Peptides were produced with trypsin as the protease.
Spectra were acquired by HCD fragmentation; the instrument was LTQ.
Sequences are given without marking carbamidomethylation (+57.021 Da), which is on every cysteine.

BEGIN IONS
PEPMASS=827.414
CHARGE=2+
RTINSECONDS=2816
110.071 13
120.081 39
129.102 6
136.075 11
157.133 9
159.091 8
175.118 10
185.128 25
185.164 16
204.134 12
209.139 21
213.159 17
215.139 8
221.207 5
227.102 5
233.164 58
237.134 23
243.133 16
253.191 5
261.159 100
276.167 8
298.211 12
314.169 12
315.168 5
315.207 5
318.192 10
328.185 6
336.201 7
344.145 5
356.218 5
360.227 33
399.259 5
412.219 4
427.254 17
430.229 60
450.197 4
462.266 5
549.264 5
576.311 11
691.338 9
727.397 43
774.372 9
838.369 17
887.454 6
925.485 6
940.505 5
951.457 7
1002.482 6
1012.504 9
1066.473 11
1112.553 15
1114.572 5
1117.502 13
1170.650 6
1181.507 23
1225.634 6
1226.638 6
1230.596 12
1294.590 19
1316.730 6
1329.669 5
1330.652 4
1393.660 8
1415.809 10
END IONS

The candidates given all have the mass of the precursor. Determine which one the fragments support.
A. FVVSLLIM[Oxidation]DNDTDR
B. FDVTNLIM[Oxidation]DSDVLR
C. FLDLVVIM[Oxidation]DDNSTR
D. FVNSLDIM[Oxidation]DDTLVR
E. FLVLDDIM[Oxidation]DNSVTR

Final answer: E, FLVLDDIM[Oxidation]DNSVTR. b and y ions with a match: 1 for A, 1 for B, 5 for C, 1 for D and 13 for E.

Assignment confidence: 0.99
Matched peaks: 120.081 (immonium F); 175.118 (y1); 185.164 (int. LV-28); 213.159 (int. LV); 233.164 (a2); 261.159 (b2); 276.167 (y2); 328.185 (int. VLD); 344.145 (int. LDD); 360.227 (b3); 462.266 (y4); 576.311 (y5); 691.338 (y6); 774.372 (y7-64); 838.369 (y7); 887.454 (y8-64); 951.457 (y8); 1002.482 (y9-64); 1066.473 (y9); 1117.502 (y10-64); 1181.507 (y10); 1230.596 (y11-64); 1294.590 (y11); 1329.669 (y12-64); 1393.660 (y12)